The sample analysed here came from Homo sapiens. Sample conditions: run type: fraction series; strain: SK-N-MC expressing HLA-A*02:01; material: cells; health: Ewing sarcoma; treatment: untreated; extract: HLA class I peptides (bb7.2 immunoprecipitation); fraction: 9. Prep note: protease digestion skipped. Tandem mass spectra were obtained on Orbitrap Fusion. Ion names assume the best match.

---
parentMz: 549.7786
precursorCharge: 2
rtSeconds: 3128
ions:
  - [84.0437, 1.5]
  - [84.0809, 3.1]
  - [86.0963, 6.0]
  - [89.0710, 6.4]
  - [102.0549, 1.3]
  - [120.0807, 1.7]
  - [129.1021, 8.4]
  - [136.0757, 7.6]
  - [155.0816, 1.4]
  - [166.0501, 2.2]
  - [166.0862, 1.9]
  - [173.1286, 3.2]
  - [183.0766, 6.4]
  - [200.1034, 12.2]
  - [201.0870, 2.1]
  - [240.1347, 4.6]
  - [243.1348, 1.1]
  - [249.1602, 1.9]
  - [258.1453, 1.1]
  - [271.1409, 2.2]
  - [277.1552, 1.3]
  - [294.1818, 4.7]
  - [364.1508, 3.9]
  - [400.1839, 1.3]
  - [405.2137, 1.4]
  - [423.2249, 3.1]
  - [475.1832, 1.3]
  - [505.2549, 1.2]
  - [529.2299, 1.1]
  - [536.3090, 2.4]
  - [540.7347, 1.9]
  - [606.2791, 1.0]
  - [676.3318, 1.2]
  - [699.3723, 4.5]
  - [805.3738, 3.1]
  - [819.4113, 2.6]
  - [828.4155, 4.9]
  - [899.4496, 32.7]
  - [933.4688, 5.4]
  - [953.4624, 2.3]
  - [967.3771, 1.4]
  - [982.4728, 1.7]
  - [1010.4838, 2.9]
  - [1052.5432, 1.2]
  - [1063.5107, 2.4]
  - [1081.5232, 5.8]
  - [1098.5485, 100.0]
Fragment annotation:
  84.04 E-H2O immonium
  84.08 K-NH3 immonium
  86.10 L/I immonium
  102.05 E immonium
  120.08 F immonium
  136.08 Y immonium
  166.09 y1
  183.08 b2-NH3
  200.10 b2
  271.14 b3
  277.16 y2-NH3
  294.18 y2
  364.15 int(AEY)
  400.18 b4
  405.21 y3-H2O
  423.22 y3
  505.25 y8-H2O^2
  536.31 y4
  676.33 b6
  699.37 y5
  805.37 b7
  828.42 y6
  899.45 y7
  933.47 b8
  1010.48 y8-NH3
  1098.55 precursor
Possible peptides:
1. AQAEYIEKF: firm, 99%
Elemental formula: C51H75N11O16; Intensity explained: 80%; Cleavages seen: 7 of 8; Order not fixed by the main ion series: A1-Q2